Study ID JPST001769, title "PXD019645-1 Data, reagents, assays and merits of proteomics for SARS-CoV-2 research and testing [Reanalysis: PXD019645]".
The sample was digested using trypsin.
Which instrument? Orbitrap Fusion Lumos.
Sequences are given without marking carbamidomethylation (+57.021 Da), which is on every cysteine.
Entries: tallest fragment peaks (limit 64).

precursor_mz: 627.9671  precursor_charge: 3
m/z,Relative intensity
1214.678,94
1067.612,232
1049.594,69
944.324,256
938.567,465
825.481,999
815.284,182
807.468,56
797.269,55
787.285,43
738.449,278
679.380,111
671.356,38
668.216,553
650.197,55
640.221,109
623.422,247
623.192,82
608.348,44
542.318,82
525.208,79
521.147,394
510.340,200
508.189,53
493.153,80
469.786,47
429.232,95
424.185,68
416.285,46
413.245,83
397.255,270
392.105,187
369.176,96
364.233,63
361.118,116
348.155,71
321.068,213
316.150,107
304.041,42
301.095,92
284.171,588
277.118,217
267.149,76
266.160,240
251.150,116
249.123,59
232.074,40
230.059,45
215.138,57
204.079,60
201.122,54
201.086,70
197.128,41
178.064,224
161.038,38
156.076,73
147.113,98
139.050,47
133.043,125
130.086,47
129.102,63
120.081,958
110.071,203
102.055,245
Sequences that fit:
#1 CCAEFFELSDLLLHK | 0.99
PTMs: only the fixed ones | Molecular formula: C84H128N20O25S2 | Theoretical neutral mass: 1880.8801 Da | Explained intensity: 87% | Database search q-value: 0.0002 | Neutral mass: 1880.879 Da
Annotated peaks: y1+ = 147.11, y2+ = 284.17, y3+ = 397.26, y4+ = 510.34, y5+ = 623.42, y6+ = 738.45, y7+ = 825.48, y7++ = 413.25, y8+ = 938.57, y8++ = 469.79, y9+ = 1067.61, y10+ = 1214.68, b2+ = 321.07, b3+ = 392.11, b4+ = 521.15, b5+ = 668.22, b6+ = 815.28, b7+ = 944.32, y1-H2O+ = 129.10, y1-NH3+ = 130.09, y2-H2O+ = 266.16, y7-H2O+ = 807.47, y9-H2O+ = 1049.59, b6-H2O+ = 797.27, a1+ = 133.04, a4+ = 493.15, a5+ = 640.22, a6+ = 787.29, int(AE) = 201.09, int(LS) = 201.12, int(CA-CO) = 204.08, int(CA) = 232.07, int(EF-CO) = 249.12, int(LH) = 251.15, int(EF) = 277.12, int(LSD) = 316.15, int(AEF) = 348.16, int(CAE) = 361.12, int(LLH) = 364.23, int(EFF) = 424.19, int(LSDL) = 429.23, int(CAEF) = 508.19, imm. E = 102.06, imm. H = 110.07, imm. F = 120.08